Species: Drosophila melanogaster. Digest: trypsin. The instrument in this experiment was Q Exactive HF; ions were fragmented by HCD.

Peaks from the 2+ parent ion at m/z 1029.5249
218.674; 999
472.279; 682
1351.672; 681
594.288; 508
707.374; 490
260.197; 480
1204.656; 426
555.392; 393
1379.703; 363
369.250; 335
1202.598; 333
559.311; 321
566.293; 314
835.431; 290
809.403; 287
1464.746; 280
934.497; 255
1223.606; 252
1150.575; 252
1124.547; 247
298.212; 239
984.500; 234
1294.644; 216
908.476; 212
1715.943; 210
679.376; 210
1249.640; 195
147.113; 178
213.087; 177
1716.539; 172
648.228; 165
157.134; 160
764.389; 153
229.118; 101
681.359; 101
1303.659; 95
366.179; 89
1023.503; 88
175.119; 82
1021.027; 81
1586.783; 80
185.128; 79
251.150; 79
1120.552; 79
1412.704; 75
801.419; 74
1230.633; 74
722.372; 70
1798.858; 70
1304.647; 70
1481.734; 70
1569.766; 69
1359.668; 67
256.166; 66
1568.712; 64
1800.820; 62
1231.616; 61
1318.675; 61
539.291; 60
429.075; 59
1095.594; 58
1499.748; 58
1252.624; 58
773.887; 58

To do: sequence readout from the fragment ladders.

Neutral mass 2057.035 Da (precursor m/z 1029.5249, 2+).

y ions: C-terminus first, starting mass water plus a proton (19.018):
y1 147.113: +128.095 = K
y2 260.197: +113.084 = L/I
y4 472.279: +212.082 = a gap consistent with D + P
y5 559.311: +87.032 = S
y6 722.372: +163.061 = Y
y7 809.403: +87.031 = S
y8 908.476: +99.073 = V
y9 1023.503: +115.027 = D
y10 1124.547: +101.044 = T
y11 1223.606: +99.059 = V
y12 1294.644: +71.038 = A
y13 1351.672: +57.028 = G
y14 1464.746: +113.074 = L/I
Gap from the last y ion to MH+: 593.30 = a gap that this step does not resolve

The b ladder begins at 1.007 (a proton) and is read from the N-terminus:
b2 229.118: +228.111 = a gap consistent with D + L/I, or E + V, or M + P
b(n) 594.288: +365.170 = a gap that this step does not resolve
b(n) 707.374: +113.086 = L/I
b(n) 764.389: +57.015 = G
b(n) 835.431: +71.042 = A
b(n) 934.497: +99.066 = V
b(n) 1150.575: +216.078 = a gap consistent with D + T, or E + S
b(n) 1249.640: +99.065 = V
b(n) 1499.748: +250.108 = a gap consistent with S + Y
b(n) 1586.783: +87.035 = S
b(n) 1798.858: +212.075 = a gap consistent with D + P
From the last b ion to the whole peptide (MH+, less water): 241.17 = a gap consistent with K + L/I

That gives [gap 228.111][gap 365.170]LGAVTDVSYS[gap 212.075]LK; these steps do not settle the rest. Leu and Ile weigh the same, so both are written L.

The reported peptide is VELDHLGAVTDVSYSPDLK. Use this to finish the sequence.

Gap 228.111 -> VE (228.111)
Gap 365.170 -> LDH (365.170)
Gap 212.075 -> PD (212.080)
Total: 2057.032 Da calculated, 2057.035 Da from the precursor.

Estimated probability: 99%
Peak assignments:
147.113	y_1 +K
260.197	y_2 +L
472.279	y_4 +PD
559.311	y_5 +S
722.372	y_6 +Y
809.403	y_7 +S
908.476	y_8 +V
1023.503	y_9 +D
1124.547	y_10 +T
1223.606	y_11 +V
1294.644	y_12 +A
1351.672	y_13 +G
1464.746	y_14 +L
801.419	y_15++ +H
229.118	b_2 +VE
594.288	b_5 +LDH
707.374	b_6 +L
764.389	b_7 +G
835.431	b_8 +A
934.497	b_9 +V
1150.575	b_11 +TD
1249.640	b_12 +V
1499.748	b_14 +SY
1586.783	b_15 +S
1798.858	b_17 +PD
1231.616	b_12-H2O
1318.675	b_13-H2O
1481.734	b_14-H2O
566.293	a_5
679.376	a_6
213.087	internal PD
251.150	internal HL
366.179	internal LDH